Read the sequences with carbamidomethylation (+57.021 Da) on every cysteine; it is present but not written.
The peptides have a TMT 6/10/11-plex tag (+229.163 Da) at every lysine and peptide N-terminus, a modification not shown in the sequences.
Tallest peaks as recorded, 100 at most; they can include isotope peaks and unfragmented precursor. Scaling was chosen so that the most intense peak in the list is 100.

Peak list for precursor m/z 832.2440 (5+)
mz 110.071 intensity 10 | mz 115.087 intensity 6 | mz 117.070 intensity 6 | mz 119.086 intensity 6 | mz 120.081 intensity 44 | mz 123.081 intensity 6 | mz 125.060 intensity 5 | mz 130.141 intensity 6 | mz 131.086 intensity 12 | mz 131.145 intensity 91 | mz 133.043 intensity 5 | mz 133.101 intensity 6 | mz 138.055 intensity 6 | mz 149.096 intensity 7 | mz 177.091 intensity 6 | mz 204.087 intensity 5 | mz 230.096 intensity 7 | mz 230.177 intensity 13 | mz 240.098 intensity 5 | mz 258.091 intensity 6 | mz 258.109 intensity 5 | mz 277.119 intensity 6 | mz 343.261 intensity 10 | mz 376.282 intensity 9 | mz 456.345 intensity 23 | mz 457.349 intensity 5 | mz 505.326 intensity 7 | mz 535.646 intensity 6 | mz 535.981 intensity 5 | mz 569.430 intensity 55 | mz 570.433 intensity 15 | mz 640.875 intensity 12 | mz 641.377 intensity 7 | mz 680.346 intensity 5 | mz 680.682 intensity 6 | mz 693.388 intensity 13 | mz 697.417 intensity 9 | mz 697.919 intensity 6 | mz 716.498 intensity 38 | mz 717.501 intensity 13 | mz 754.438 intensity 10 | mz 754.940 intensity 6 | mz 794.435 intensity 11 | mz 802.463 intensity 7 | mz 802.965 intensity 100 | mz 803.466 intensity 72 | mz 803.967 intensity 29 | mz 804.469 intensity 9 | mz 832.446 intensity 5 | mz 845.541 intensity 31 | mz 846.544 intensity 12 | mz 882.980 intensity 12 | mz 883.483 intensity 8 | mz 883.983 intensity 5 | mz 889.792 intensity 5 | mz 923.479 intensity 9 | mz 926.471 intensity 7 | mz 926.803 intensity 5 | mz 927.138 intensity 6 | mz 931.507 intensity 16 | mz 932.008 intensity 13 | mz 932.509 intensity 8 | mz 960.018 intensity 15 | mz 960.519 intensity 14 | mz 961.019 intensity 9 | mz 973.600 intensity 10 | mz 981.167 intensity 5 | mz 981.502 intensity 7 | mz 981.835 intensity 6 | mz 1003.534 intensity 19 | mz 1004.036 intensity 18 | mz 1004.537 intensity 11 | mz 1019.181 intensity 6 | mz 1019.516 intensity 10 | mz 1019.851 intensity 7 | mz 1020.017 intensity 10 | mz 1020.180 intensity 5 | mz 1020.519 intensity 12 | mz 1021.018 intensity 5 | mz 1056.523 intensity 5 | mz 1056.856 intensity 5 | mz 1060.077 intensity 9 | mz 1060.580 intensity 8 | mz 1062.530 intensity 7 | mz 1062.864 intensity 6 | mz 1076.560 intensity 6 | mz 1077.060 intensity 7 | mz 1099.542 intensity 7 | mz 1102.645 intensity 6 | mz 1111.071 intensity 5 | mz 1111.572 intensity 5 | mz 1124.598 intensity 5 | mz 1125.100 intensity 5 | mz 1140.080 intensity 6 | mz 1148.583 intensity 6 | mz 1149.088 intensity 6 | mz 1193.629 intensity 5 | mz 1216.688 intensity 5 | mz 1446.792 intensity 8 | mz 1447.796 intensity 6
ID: IIIFEQENFQGHSHELSGPCPNLKETGMEK
Confidence in the match: high
PTMs: only the fixed ones | Formula: C175[13C]12H293N44[15N]3O55S2 | Calculated monoisotopic mass: 4156.1330 Da | Explained intensity: 84% | Observed mass: 4156.184 Da | Stretches of unproven order: F9-H14, G27-M28
Peak assignments:
m/z 110.071: imm. H
m/z 120.081: imm. F
m/z 130.141: reporter ion
m/z 131.145: reporter ion
m/z 133.043: imm. C(cam)
m/z 230.096: int PC-CO
m/z 240.098: int EQ-H2O
m/z 258.091: int PC
m/z 258.109: int EQ
m/z 277.119: int FE
m/z 343.261: b(1)
m/z 376.282: y(1)
m/z 456.345: b(2)
m/z 457.349: b(2) 13C
m/z 505.326: y(2)
m/z 535.646: y(10)(3+)
m/z 535.981: y(10)(3+) 13C
m/z 569.430: b(3)
m/z 570.433: b(3) 13C
m/z 640.875: y(7)(2+)
m/z 641.377: y(7)(2+) 13C
m/z 680.346: b(15)(3+)
m/z 680.682: b(15)(3+) 13C
m/z 693.388: y(4)
m/z 697.417: y(8)(2+)
m/z 697.919: y(8)(2+) 13C
m/z 716.498: b(4)
m/z 717.501: b(4) 13C
m/z 754.438: y(9)(2+)
m/z 754.940: y(9)(2+) 13C
m/z 794.435: y(5)
m/z 802.965: y(10)(2+)
m/z 803.466: y(10)(2+) 13C
m/z 803.967: y(10)(2+) 13C2
m/z 804.469: y(10)(2+) 13C3
m/z 845.541: b(5)
m/z 846.544: b(5) 13C
m/z 882.980: y(11)(2+)
m/z 883.483: y(11)(2+) 13C
m/z 883.983: y(11)(2+) 13C2
m/z 923.479: y(6)
m/z 931.507: y(12)(2+)
m/z 932.008: y(12)(2+) 13C
m/z 932.509: y(12)(2+) 13C2
m/z 960.018: y(13)(2+)
m/z 960.519: y(13)(2+) 13C
m/z 961.019: y(13)(2+) 13C2
m/z 973.600: b(6)
m/z 981.167: y(22)(3+)
m/z 981.502: y(22)(3+) 13C
m/z 981.835: y(22)(3+) 13C2
m/z 1003.534: y(14)(2+)
m/z 1004.036: y(14)(2+) 13C
m/z 1004.537: y(14)(2+) 13C2
m/z 1019.181: y(23)(3+)
m/z 1019.516: y(23)(3+) 13C
m/z 1019.851: y(23)(3+) 13C2
m/z 1020.180: y(23)(3+) 13C3
m/z 1060.077: y(15)(2+)
m/z 1060.580: y(15)(2+) 13C
m/z 1076.560: b(16)(2+)
m/z 1077.060: b(16)(2+) 13C
m/z 1102.645: b(7)
m/z 1111.071: b(17)-H2O(2+)
m/z 1111.572: b(17)-H2O(2+) 13C
m/z 1124.598: y(16)(2+)
m/z 1125.100: y(16)(2+) 13C
m/z 1140.080: b(18)-NH3(2+)
m/z 1148.583: b(18)(2+)
m/z 1149.088: b(18)(2+) 13C
m/z 1216.688: b(8)

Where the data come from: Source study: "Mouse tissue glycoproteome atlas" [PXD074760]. The sample originates from Mus musculus. Conditions of this sample: strain: C57BL/6N; material: small intestine; extract: glycopeptide enriched (ZIC-HILIC); sex: 5 male and 5 female mice plus pooled reference in one TMT set. The proteins had been digested by trypsin. Which instrument and fragmentation? Orbitrap Exploris 240 and HCD.